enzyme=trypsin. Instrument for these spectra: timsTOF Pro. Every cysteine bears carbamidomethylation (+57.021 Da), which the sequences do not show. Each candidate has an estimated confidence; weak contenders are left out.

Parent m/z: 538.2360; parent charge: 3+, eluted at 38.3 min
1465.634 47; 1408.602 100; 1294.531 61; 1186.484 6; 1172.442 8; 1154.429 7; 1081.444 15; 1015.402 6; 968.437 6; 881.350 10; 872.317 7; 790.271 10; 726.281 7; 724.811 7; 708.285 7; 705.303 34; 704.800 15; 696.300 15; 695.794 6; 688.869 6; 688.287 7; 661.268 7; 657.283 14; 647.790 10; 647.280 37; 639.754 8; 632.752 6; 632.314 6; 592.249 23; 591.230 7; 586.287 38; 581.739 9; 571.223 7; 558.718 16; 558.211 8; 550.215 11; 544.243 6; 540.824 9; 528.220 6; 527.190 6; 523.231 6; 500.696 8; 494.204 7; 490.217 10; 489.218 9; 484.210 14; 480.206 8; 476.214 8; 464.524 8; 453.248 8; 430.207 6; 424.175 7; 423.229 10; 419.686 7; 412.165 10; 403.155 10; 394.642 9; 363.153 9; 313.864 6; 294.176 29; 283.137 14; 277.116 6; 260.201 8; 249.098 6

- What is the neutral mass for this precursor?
  Neutral mass = 3 × (m/z − 1.00728) = 1611.686 Da.

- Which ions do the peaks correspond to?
  294.176: y2; 423.229: y3; 586.287: y4; 419.686: y6^2+; 484.210: y7^2+; 592.249: y9^2+; 1408.602: y11; 704.800: y11^2+; 1465.634: y12; 430.207: b4; 1294.531: y10-NH3; 647.280: y10-H2O^2+; 695.794: y11-H2O^2+; 696.300: y11-NH3^2+; 724.811: y12-NH3^2+; 1172.442: b10-H2O; 277.116: int. EF; 283.137: int. GPQ

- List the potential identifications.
  FGPQTDEHDYEFK (0.99)

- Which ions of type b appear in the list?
  b4.

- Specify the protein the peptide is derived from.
  Translation initiation factor IF-3 (SAMN05444388_1033, A0A1M5KAY2), residues 31 to 43 (shared; other genes: 1).

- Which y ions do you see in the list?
  y2, y3, y4, y6, y7, y9, y11 and y12.